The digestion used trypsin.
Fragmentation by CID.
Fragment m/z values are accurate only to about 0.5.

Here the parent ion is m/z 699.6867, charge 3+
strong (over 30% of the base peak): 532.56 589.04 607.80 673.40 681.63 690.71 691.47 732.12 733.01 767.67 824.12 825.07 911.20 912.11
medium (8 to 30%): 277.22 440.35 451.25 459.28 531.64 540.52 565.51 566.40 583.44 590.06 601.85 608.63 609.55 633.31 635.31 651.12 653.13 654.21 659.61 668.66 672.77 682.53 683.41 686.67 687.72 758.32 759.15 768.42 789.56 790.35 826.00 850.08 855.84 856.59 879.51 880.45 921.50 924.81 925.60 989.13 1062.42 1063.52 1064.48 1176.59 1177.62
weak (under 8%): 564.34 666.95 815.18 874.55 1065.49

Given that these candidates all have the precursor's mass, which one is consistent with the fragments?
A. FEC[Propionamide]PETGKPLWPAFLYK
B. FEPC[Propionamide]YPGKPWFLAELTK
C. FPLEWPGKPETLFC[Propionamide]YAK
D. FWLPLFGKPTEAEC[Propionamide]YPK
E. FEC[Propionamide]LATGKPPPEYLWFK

Option: E; peptide: FEC[Propionamide]LATGKPPPEYLWFK. Matches (b and y ions) = 5 for A, 4 for B, 2 for C, 3 for D and 14 for E.

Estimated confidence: good, 90%
Assigned peaks:
  277.22 b2 or y2-NH3
  451.25 b3
  540.52 y8++
  564.34 b4
  589.04 y9++
  607.80 y15+++
  635.31 b5
  653.13 y10++
  681.63 y11++
  732.12 y12++
  767.67 y13++
  815.18 y14-H2O++
  824.12 y14++
  911.20 y15++
  921.50 b8
  1176.59 y9
  1177.62 y9 M+1